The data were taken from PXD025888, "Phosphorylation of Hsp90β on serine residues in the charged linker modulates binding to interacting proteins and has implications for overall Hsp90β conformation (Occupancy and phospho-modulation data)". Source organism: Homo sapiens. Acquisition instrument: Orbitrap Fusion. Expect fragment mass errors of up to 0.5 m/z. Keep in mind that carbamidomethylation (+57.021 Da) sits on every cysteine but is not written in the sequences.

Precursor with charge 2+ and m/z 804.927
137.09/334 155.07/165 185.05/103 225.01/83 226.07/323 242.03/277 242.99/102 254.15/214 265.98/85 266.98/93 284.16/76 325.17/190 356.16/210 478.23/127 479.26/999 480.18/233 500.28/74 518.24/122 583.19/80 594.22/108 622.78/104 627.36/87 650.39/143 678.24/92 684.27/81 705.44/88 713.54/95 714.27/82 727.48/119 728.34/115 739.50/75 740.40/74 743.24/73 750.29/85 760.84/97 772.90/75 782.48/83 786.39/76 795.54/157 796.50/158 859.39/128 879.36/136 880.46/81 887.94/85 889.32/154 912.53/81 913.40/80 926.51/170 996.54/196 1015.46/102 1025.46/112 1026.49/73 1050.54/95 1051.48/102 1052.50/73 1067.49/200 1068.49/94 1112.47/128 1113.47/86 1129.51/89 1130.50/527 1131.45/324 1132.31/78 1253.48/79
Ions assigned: y1 +K(+8) = 155.07 | y2 +V = 254.15 | y4 +PQ = 479.26 | y5 +D = 594.22 | y7 +EK(+8) = 859.39 | y8 +H = 996.54 | y9 +A = 1067.49 | y10 +W = 1253.48 | y10++ = 627.36 | y11++ +N = 684.27 | b2 +LQ = 242.03 | b3 +N = 356.16 | b6 +WAH = 750.29 | b7 +E = 879.36 | b8 +K(+8) = 1015.46 | b9 +D = 1130.50 | y1-H2O = 137.09 | y9-NH3 = 1050.54 | y12-H2O++ = 739.50 | b2-NH3 = 225.01 | b9-H2O = 1112.47 | y4 13C = 480.18 | b7 13C = 880.46 | y9 13C = 1068.49 | b9 13C = 1131.45
Proposed sequence: LQNWAHEK(+8)DPQVK(+8)
Match probability: 0.99
Runners-up: none found
Modified residues: a heavy SILAC label on K8 and a heavy SILAC label on K13
Intensity explained: 55%
Bond coverage: 10 of 12
Species: Homo sapiens